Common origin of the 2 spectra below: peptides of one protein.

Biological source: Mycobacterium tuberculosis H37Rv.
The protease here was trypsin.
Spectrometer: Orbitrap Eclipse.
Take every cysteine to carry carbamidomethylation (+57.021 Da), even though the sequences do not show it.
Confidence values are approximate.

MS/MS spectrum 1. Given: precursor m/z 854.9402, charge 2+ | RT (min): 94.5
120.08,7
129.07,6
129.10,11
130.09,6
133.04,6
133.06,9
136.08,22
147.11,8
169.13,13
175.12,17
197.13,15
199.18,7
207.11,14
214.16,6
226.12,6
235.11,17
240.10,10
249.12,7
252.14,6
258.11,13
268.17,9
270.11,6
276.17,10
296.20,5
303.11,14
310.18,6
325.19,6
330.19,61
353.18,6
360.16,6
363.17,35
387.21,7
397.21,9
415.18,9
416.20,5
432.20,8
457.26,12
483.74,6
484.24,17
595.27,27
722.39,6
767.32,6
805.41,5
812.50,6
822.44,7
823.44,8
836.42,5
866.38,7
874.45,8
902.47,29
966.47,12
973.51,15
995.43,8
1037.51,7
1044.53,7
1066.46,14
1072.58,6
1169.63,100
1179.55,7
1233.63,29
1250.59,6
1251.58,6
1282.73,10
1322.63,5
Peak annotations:
m/z 175.12: y1
m/z 276.17: y2
m/z 722.39: y6
m/z 966.47: y8
m/z 483.74: y8^2
m/z 1037.51: y9
m/z 1233.63: y11
m/z 235.11: b2
m/z 363.17: b3
m/z 902.47: y8-CH4SO
m/z 973.51: y9-CH4SO
m/z 1072.58: y10-CH4SO
m/z 1169.63: y11-CH4SO
m/z 823.44: b8-NH3
m/z 207.11: a2
m/z 268.17: PVA internal
m/z 120.08: F immonium
m/z 136.08: Y immonium
Suggested sequence: YAQLPVAPM(ox)GFIETR
Estimated probability: 99%

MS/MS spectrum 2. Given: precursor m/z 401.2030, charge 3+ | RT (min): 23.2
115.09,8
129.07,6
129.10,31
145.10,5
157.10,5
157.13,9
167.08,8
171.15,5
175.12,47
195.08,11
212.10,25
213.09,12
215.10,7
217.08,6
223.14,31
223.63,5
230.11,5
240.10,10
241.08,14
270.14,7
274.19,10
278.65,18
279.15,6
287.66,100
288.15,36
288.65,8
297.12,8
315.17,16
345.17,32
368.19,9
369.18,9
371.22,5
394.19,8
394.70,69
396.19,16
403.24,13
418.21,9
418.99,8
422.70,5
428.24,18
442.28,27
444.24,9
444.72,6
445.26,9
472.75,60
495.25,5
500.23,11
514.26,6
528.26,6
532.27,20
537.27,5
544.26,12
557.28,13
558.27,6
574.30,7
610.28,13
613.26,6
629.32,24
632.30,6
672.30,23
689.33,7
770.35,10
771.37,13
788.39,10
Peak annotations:
m/z 175.12: y1
m/z 445.26: y4
m/z 223.14: y4^2
m/z 574.30: y5
m/z 287.66: y5^2
m/z 689.33: y6
m/z 345.17: y6^2
m/z 394.70: y7^2
m/z 444.24: y8^2
m/z 472.75: y9^2
m/z 537.27: y10^2
m/z 371.22: y3-NH3
m/z 428.24: y4-NH3
m/z 557.28: y5-NH3
m/z 278.65: y5-H2O^2
m/z 279.15: y5-NH3^2
m/z 672.30: y6-NH3
m/z 771.37: y7-NH3
m/z 528.26: y10-H2O^2
m/z 240.10: b2-H2O
m/z 241.08: b2-NH3
m/z 297.12: b3-H2O
m/z 396.19: b4-H2O
m/z 495.25: b5-H2O
m/z 610.28: b6-H2O
m/z 230.11: a2
m/z 129.10: GV-CO internal
m/z 157.10: GV internal
m/z 215.10: VD internal
Suggested sequence: QEGVVDEGGRR
Estimated probability: 99%

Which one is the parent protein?
Homoserine dehydrogenase (hom, P9WPX1).

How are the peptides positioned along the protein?
YAQLPVAPMGFIETR (340-354), QEGVVDEGGRR (387-397).

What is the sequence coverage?
Coverage: 26 of 441 residues, 6%.